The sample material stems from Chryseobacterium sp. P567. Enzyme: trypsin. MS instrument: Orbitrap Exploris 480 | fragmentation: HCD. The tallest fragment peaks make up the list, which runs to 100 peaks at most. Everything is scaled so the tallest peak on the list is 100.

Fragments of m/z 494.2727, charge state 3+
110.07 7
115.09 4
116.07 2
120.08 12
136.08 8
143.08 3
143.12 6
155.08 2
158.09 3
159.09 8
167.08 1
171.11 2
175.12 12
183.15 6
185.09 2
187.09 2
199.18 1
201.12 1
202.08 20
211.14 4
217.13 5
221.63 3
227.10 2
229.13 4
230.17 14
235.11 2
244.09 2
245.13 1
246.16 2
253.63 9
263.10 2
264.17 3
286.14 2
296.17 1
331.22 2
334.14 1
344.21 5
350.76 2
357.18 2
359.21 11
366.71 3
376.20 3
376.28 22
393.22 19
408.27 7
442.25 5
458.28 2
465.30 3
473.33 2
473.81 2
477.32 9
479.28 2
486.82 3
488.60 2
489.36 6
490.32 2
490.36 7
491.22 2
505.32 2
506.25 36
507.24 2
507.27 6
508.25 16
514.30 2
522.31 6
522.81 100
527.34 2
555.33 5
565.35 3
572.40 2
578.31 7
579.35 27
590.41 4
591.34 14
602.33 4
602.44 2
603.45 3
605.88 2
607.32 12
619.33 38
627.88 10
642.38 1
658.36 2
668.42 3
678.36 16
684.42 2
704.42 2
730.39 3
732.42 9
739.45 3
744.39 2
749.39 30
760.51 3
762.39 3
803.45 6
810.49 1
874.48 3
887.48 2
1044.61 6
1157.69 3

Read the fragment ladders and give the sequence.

Precursor (3+) at m/z 494.2727: neutral mass 1479.796 Da.

In the y series, reading runs from the C-terminus and begins at water plus a proton (19.018):
y1 175.12: +156.10 = R
y2 246.16: +71.04 = A
y3 393.22: +147.06 = F
y4 508.25: +115.03 = D
y5 607.32: +99.07 = V
y6 678.36: +71.04 = A
y7 749.39: +71.03 = A
MH+ minus the last y ion: 731.41 = residues not identified by this step

b series (read from the N-terminus; start 1.007, a proton):
b1 359.21: +358.20 = E with the terminal +229.16
b2 506.25: +147.04 = M(+15.99)
b3 619.33: +113.08 = L/I
b4 732.42: +113.09 = L/I
b5 803.45: +71.03 = A
b6 874.48: +71.03 = A

Calculated mass 1479.796 Da; matched peptide [TMT6plex]-EM[Oxidation]LLAAVDFAR. The steps do not tell L from I, so the letters chosen there are not shown by the ladders.

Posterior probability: 0.99
Peak labels: {"175.12": "y1", "246.16": "y2", "393.22": "y3", "508.25": "y4", "607.32": "y5", "678.36": "y6", "749.39": "y7", "359.21": "b1", "506.25": "b2", "619.33": "b3", "732.42": "b4", "803.45": "b5", "874.48": "b6", "158.09": "y1-NH3", "229.13": "y2-NH3", "376.20": "y3-NH3", "491.22": "y4-NH3", "479.28": "y9-H2O^2", "442.25": "b2-CH4SO", "555.33": "b3-CH4SO", "668.42": "b4-CH4SO", "739.45": "b5-CH4SO", "810.49": "b6-CH4SO", "331.22": "a1", "591.34": "a3", "704.42": "a4", "488.60": "precursor-NH3^3", "286.14": "internal-AVD", "334.14": "internal-DFA", "357.18": "internal-AAVD", "120.08": "imm F", "230.17": "tag ion"}